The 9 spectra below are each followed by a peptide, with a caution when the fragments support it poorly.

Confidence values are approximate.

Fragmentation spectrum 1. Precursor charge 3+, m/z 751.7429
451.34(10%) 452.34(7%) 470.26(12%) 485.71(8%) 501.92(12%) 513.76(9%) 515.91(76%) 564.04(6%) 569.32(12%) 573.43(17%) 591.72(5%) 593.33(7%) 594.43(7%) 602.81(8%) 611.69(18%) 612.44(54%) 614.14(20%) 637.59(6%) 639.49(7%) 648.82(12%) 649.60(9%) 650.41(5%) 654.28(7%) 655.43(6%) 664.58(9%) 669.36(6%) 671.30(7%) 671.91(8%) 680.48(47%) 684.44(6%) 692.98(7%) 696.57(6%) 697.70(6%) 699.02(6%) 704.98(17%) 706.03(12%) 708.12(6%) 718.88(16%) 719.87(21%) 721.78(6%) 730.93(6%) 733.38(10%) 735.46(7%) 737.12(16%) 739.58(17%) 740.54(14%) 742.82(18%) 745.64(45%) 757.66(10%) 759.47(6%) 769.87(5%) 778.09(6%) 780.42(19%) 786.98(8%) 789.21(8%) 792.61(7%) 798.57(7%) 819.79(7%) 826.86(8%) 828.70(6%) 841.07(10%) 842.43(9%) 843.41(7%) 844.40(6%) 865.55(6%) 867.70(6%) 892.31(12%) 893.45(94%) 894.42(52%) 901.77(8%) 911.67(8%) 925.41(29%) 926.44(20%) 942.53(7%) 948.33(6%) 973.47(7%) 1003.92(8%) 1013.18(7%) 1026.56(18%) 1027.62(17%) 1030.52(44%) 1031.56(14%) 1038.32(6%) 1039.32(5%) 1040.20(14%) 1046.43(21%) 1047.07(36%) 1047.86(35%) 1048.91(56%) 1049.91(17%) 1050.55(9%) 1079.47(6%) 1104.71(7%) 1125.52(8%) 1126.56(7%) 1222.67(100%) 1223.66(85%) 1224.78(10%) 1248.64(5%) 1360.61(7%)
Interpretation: (tmtpro)-STTWLHPVTGEAVVTGHR at M+1 (99%)
Elemental formula: C94[13C]7H159N27[15N]2O29
Theoretical neutral mass: 2251.2034 Da
Peak identities:
- y4, 470.26
- y10++, 513.76
- b6++, 515.91
- y5, 569.32
- b3, 594.43
- y12-H2O++, 602.81
- y12++, 611.69
- b8++, 614.14
- b9++, 664.58
- y13++, 680.48
- b10++, 692.98
- y14++, 737.12
- precursor-H2O+++, 745.64
- b11++, 757.66
- b4, 780.42
- b13++, 842.43
- a5, 865.55
- b14++, 892.31
- b5, 893.45
- b5 13C, 894.42
- y9, 925.41
- y9 13C, 926.44
- b15++, 942.53
- y10, 1026.56
- b6, 1030.52
- b6 13C, 1031.56
- y11, 1125.52
- y11 13C, 1126.56
- y12, 1222.67
- y12 13C, 1223.66

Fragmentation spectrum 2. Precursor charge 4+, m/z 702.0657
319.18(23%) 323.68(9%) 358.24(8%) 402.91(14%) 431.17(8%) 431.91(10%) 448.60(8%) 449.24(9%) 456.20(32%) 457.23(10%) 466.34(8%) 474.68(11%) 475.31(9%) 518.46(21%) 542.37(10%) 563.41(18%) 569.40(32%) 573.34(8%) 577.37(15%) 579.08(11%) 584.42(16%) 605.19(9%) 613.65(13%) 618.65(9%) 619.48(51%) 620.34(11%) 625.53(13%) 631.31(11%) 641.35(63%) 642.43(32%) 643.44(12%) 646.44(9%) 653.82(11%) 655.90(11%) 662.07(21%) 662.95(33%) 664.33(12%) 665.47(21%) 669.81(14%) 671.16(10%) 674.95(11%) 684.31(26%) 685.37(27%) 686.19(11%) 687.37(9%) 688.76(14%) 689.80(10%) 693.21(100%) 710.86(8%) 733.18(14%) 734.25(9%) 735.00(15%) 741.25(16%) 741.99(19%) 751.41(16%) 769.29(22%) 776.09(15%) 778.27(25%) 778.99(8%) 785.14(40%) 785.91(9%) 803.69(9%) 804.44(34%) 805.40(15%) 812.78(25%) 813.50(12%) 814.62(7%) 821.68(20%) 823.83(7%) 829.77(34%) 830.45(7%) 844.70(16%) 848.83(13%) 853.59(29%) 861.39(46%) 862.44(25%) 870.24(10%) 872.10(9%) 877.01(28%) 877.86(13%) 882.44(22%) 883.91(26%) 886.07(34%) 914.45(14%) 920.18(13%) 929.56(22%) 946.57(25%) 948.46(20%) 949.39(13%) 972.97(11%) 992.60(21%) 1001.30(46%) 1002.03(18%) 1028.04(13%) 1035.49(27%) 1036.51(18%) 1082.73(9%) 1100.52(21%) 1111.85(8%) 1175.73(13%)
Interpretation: (tmtpro)-SGQSSYGQ(deam)HSSGSSQSSGYGQHGSR (95%)
Elemental formula: C106[13C]7H170N36[15N]2O46
Theoretical neutral mass: 2804.2307 Da
Peak identities:
- y3, 319.18
- b2, 449.24
- y4, 456.20
- y4 13C, 457.23
- y17+++, 569.40
- y11-H2O++, 573.34
- b3, 577.37
- y5, 584.42
- b9++, 619.48
- y6, 641.35
- y6 13C, 642.43
- b10++, 662.95
- b4, 664.33
- b12++, 735.00
- y15++, 741.25
- b5, 751.41
- y16++, 785.14
- y7, 804.44
- y7 13C, 805.40
- b22+++, 829.77
- y17++, 853.59
- y8, 861.39
- y8 13C, 862.44
- b15++, 886.07
- b6, 914.45
- b16++, 929.56
- y19++, 946.57
- y9, 948.46
- y9 13C, 949.39
- b17++, 972.97
- b18++, 1001.30
- y20++, 1028.04
- y10, 1035.49
- y10 13C, 1036.51
- b8, 1100.52
- b20++, 1111.85
- b21++, 1175.73

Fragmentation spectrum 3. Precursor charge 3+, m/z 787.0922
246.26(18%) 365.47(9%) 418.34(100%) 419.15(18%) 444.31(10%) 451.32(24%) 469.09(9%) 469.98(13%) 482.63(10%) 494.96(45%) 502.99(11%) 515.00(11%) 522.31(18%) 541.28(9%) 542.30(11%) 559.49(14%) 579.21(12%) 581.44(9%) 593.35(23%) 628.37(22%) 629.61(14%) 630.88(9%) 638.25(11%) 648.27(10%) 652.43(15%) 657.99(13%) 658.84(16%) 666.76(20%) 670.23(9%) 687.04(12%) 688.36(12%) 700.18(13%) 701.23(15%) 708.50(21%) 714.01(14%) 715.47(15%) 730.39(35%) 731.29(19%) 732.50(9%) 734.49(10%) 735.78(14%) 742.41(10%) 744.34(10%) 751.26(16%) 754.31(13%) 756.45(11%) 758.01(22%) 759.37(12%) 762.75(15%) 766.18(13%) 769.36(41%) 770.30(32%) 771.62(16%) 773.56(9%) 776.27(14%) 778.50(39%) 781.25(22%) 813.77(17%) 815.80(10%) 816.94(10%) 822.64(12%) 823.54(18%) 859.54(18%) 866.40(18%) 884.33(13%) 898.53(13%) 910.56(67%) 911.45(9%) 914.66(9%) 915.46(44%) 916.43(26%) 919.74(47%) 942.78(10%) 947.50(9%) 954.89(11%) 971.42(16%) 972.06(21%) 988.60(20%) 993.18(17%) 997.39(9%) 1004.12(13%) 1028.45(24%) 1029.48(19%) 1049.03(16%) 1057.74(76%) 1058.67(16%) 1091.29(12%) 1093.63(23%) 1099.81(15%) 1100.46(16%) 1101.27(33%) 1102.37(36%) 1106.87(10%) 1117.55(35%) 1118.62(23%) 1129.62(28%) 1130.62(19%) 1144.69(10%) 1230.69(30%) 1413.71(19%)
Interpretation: unknown

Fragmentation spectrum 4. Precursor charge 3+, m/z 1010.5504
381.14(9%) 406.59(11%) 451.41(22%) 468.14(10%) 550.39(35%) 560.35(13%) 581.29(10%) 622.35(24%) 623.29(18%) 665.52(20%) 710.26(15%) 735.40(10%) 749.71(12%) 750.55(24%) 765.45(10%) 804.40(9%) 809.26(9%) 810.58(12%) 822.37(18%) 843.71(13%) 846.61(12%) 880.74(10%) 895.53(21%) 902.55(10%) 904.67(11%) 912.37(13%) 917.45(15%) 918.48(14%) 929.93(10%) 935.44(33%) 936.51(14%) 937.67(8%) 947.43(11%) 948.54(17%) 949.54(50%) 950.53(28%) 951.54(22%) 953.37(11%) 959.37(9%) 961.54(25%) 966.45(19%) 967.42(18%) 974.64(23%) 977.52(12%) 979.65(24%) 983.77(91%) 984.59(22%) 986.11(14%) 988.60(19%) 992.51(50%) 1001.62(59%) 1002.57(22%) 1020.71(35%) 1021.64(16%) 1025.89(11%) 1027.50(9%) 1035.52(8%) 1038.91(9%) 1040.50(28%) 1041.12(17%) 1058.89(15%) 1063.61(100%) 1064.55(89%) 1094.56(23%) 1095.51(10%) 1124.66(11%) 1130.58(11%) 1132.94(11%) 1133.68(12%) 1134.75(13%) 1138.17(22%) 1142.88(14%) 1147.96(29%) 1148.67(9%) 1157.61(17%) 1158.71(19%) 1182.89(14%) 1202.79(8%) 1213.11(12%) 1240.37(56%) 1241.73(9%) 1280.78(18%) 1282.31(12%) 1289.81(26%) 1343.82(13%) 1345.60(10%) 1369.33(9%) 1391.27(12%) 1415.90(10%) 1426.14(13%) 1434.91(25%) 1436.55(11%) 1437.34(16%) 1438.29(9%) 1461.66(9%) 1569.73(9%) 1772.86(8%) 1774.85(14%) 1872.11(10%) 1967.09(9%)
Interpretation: (tmtpro)-TTDLSIQPPSADLEVHAGQ(deam)VDVK(tmtpro) (45%); else (tmtpro)-TTDLSIQPPSADLEVHAGQVDVK(tmtpro) at M+1 (40%); else another sequence or form (15%)
The extra dalton could be deamidation or an isotope peak.
Peak identities, taking the likeliest candidate:
- y1, 451.41
- y2, 550.39
- b3, 622.35
- y3, 665.52
- b4, 735.40
- y11++, 750.55
- b5-H2O, 804.40
- b5 or b13++, 822.37
- y13++, 843.71
- y15++ or b6, 935.44
- y6, 950.53
- y16++, 983.77
- y7, 1021.64
- b17++, 1040.50
- b7, 1063.61
- b19-H2O++, 1124.66
- b19++, 1133.68
- y8, 1158.71
- b21++, 1240.37
- b11, 1415.90
- y14 or b14, 1772.86
- b15, 1872.11
- y16, 1967.09

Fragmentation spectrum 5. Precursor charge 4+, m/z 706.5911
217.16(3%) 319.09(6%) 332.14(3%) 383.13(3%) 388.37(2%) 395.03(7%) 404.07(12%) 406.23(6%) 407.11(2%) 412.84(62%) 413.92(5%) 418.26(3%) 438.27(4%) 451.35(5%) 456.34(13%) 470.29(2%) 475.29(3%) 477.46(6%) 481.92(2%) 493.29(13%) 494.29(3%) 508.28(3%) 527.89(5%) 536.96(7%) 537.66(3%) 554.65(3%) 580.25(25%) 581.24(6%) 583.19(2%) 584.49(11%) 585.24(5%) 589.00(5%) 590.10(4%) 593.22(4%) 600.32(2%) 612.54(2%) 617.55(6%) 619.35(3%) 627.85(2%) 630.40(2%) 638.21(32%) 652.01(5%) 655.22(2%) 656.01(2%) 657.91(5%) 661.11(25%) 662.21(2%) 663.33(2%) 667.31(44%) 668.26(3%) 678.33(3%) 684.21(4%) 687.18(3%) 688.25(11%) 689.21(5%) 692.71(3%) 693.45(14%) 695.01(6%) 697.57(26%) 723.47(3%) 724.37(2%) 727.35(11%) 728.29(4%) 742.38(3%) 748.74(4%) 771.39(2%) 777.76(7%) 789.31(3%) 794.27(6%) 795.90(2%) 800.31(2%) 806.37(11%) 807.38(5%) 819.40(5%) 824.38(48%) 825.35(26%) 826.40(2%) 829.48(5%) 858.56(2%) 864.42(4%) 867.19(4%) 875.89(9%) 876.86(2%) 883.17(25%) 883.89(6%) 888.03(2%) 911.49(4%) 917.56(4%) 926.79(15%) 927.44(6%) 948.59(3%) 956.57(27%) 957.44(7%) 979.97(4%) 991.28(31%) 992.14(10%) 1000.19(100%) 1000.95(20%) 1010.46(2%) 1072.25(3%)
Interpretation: (tmtpro)-AMTDTFTLQAHDQFSPFSSSSGR at M+1 (99%)
Elemental formula: C116[13C]7H185N31[15N]2O41S
Theoretical neutral mass: 2821.3302 Da
Peak identities:
- y3, 319.09
- y4, 406.23
- y8++ or b5++, 412.84
- y9++, 456.34
- y5, 493.29
- y5 13C, 494.29
- y6, 580.25
- y6 13C, 581.24
- y18+++, 667.31
- y7, 727.35
- y7 13C, 728.29
- b5-H2O or y8-H2O, 806.37
- y8 or b5, 824.38
- y16++, 875.89
- b13++, 883.17
- y9, 911.49
- y17++, 926.79
- b14++, 956.57
- y18++ or b15++, 1000.19

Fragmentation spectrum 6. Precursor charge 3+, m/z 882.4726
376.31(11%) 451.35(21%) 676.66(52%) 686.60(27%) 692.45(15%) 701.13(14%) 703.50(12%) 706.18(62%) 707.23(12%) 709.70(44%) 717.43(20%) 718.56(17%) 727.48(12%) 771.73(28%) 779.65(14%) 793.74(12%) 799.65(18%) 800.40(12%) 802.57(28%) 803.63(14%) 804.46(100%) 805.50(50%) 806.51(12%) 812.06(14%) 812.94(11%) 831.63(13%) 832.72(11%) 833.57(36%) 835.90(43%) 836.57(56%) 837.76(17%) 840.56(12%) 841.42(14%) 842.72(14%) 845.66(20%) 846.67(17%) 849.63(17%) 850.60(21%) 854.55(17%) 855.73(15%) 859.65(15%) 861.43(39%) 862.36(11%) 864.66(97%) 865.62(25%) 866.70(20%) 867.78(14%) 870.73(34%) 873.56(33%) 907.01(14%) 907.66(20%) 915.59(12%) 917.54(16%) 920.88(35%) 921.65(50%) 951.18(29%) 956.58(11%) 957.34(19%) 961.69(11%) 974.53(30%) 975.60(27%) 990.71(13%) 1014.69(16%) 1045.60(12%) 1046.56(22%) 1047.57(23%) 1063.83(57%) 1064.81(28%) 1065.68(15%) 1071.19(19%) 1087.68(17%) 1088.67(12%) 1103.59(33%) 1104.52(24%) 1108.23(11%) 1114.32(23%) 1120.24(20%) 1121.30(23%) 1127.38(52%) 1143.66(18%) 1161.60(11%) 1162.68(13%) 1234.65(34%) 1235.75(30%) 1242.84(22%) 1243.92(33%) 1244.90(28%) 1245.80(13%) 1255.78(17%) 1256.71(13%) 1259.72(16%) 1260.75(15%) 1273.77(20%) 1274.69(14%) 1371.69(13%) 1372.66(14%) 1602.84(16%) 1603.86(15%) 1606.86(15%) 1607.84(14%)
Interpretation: (tmtpro)-VELGVIGDSVHMEGLPGSSTSIR at M+1 (99%)
Elemental formula: C107[13C]7H191N29[15N]2O38S
Theoretical neutral mass: 2643.3863 Da
Peak identities:
- a1, 376.31
- y13++, 686.60
- b4, 703.50
- b11++, 706.18
- b12++, 771.73
- y15++, 779.65
- b5, 802.57
- b5 13C, 803.63
- y8, 804.46
- y8 13C, 805.50
- b13++, 835.90
- b14++, 864.66
- b6, 915.59
- y9, 917.54
- b15++, 920.88
- y10-H2O, 956.58
- y10, 974.53
- b8, 1087.68
- b8 13C, 1088.67
- y11, 1103.59
- y11 13C, 1104.52
- y22++, 1121.30
- y12, 1234.65
- b10-H2O, 1255.78
- b10-H2O 13C, 1256.71
- b10, 1273.77
- b10 13C, 1274.69
- y13, 1371.69
- y13 13C, 1372.66

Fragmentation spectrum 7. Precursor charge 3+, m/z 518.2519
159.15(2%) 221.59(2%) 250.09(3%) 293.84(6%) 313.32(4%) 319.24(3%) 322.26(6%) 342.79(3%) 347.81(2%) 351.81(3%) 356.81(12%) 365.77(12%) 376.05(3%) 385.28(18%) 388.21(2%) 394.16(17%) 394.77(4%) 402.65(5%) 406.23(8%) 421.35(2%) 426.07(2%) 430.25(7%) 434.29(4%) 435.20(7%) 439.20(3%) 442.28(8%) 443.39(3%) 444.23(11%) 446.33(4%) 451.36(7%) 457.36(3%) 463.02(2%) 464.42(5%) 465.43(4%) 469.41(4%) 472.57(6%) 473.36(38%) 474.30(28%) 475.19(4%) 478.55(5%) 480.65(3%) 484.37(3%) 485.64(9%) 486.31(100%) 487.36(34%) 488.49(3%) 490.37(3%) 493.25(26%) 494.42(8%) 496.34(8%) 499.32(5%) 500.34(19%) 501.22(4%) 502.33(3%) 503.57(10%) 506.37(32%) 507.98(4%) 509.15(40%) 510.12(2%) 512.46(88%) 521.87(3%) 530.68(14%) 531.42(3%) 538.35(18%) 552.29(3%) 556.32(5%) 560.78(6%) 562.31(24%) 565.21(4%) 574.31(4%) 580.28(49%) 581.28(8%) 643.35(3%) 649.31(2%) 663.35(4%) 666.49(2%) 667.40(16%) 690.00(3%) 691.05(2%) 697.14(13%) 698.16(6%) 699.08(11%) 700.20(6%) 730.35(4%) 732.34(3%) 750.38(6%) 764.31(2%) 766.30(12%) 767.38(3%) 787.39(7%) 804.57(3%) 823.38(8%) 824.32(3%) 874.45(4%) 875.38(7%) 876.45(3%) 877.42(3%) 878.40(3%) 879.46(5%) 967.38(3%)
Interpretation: (tmtpro)-HGSGSGWSSSSGR (99%)
Elemental formula: C57[13C]7H98N20[15N]2O23
Theoretical neutral mass: 1551.7351 Da
Peak identities:
- imm(W), 159.15
- y3, 319.24
- b5++, 365.77
- b6-H2O++, 385.28
- b6++, 394.16
- y4, 406.23
- b1, 442.28
- b1 13C, 443.39
- y5, 493.25
- y5 13C, 494.42
- b2, 499.32
- precursor-H2O+++, 512.46
- b8++, 530.68
- y6-H2O, 562.31
- y6, 580.28
- y6 13C, 581.28
- b4, 643.35
- b5, 730.35
- y7, 766.30
- y7 13C, 767.38
- b6, 787.39
- y8, 823.38
- y8 13C, 824.32
- y10, 967.38

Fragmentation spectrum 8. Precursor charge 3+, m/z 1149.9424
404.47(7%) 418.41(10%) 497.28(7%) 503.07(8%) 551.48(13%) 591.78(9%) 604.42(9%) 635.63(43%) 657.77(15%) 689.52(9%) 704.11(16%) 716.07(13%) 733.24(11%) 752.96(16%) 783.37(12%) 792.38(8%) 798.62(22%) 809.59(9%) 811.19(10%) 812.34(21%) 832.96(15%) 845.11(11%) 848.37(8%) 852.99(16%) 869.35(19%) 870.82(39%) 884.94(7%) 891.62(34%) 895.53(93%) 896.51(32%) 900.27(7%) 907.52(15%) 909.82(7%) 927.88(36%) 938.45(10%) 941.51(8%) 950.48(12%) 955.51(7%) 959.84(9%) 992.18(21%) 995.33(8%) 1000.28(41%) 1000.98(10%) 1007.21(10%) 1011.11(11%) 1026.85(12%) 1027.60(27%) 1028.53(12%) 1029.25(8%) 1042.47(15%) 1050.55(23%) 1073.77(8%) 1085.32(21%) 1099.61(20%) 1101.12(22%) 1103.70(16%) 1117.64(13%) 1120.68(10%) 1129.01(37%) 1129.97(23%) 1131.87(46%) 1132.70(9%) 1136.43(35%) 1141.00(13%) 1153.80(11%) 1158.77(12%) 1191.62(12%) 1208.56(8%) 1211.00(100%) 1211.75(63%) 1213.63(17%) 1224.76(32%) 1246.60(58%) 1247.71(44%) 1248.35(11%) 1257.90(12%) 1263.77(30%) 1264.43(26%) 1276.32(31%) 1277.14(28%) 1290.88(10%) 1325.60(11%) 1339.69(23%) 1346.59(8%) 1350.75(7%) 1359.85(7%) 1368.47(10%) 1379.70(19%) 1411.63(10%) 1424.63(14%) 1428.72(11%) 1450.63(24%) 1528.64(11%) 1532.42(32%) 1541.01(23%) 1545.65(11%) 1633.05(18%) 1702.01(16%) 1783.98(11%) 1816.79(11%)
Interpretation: (tmtpro)-TDTWSFGVLLWEIFSLGYMPYPSK(tmtpro) at M+2 (90%)
Elemental formula: C154[13C]14H243N29[15N]4O42S
Theoretical neutral mass: 3444.7965 Da
Peak identities:
- b3-H2O, 604.42
- y3, 635.63
- y4, 798.62
- b12++, 870.82
- y5 or b5, 895.53
- b14++, 1000.28
- b6, 1042.47
- b7, 1099.61
- b17++, 1129.01
- b18++, 1211.00
- y8, 1246.60
- y8 13C, 1247.71
- y19++ or b19++, 1276.32
- y9, 1359.85
- b10, 1424.63
- y10-H2O, 1428.72

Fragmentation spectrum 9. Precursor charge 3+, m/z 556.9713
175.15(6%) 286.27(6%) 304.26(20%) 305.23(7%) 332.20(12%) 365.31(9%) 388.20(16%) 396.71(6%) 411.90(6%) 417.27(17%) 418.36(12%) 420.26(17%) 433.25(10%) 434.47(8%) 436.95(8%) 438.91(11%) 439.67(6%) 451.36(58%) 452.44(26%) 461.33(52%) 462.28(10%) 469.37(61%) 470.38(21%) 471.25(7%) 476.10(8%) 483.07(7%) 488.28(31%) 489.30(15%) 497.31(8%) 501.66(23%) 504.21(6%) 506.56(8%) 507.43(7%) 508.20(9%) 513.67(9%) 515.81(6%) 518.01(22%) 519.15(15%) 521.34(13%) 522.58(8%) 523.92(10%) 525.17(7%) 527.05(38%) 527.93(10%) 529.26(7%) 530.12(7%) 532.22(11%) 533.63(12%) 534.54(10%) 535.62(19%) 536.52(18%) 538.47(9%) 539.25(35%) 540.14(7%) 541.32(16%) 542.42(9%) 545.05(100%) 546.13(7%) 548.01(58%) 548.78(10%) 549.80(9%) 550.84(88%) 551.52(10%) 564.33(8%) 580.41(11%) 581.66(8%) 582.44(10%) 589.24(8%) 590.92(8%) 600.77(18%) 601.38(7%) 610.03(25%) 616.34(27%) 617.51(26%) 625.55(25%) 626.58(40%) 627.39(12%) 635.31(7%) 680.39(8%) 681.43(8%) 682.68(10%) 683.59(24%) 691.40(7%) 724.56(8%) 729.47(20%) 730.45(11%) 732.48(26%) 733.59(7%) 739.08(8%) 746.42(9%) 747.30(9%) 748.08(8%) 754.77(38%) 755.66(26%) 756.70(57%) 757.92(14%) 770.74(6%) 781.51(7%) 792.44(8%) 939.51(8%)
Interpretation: (tmtpro)-ITDGTM(ox)LQAIER at M+1 (99%)
Elemental formula: C64[13C]7H123N17[15N]2O24S
Theoretical neutral mass: 1666.8885 Da
Peak identities:
- y1, 175.15
- y2-H2O, 286.27
- y2, 304.26
- y6++, 365.31
- y3, 417.27
- y7++, 438.91
- b6-H2O++, 461.33
- y4, 488.28
- y9++ or b7-H2O++, 518.01
- b7++, 527.05
- precursor-H2O+++, 550.84
- b8++, 590.92
- y5, 616.34
- b9++, 626.58
- b4, 691.40
- y6, 729.47
- y6 13C, 730.45
- b5, 792.44
- b6, 939.51

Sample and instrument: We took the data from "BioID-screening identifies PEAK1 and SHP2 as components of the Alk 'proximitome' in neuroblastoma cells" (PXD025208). The sample was obtained from Homo sapiens. Conditions of this sample: strain: neuroblastoma cell line expressing inducible ALK-BirA*; material: cells; extract: streptavidin pull-down of biotinylated proteins. Peptides were produced with trypsin as the protease. Fragmentation was carried out by CID, with Orbitrap Fusion Lumos as the instrument. MS2 resolution: low (0.5 m/z tolerance).